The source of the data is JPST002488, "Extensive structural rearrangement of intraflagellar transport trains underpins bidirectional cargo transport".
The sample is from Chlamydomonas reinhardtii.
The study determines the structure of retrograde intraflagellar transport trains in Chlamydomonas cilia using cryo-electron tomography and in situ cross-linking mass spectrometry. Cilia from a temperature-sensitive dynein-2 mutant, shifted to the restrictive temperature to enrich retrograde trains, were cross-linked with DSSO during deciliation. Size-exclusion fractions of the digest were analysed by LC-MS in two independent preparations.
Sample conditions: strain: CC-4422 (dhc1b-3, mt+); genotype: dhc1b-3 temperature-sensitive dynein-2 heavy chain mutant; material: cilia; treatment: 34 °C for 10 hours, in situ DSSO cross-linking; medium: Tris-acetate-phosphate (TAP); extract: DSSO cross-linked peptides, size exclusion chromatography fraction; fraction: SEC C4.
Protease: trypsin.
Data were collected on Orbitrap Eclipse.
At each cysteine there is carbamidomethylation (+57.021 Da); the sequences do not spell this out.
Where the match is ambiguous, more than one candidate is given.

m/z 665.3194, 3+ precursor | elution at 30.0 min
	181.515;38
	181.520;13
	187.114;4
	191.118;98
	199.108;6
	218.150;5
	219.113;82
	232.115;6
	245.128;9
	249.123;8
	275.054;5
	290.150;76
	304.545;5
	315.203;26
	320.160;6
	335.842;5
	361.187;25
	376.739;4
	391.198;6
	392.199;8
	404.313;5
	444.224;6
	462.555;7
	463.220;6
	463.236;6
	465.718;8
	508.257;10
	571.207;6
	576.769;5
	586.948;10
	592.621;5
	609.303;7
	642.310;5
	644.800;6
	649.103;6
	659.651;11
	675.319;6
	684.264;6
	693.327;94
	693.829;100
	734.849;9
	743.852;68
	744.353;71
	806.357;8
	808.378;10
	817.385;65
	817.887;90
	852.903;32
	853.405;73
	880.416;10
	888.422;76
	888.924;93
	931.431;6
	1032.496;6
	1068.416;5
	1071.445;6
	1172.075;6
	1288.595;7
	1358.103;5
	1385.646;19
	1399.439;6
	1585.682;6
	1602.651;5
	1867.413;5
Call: AFAAFTPEQCDRPSTPAK (high)
Modified residues: only the fixed ones; Elemental formula: C87H132N24O28S; Precursor error: +0.0 ppm; Bond coverage: 8 of 17; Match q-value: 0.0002; Observed mass: 1992.936 Da; Stretches of unproven order: A1-F2, E8-T15, A17-K18
Labelled peaks: 191.118 a2, 199.108 TP internal, 218.150 y2, 219.113 b2, 249.123 FT internal, 290.150 b3, 315.203 y3, 320.160 AFT internal, 361.187 b4, 391.198 AAFT internal, 508.257 b5, 592.621 y16+++, 609.303 b6, 644.800 y11++, 693.327 y12++, 693.829 y12++ isotope, 734.849 y13-H2O++, 743.852 y13++, 744.353 y13++ isotope, 808.378 y14-H2O++, 817.385 y14++, 817.887 y14++ isotope, 852.903 y15++, 888.422 y16++, 888.924 y16++ isotope, 1288.595 y11, 1385.646 y12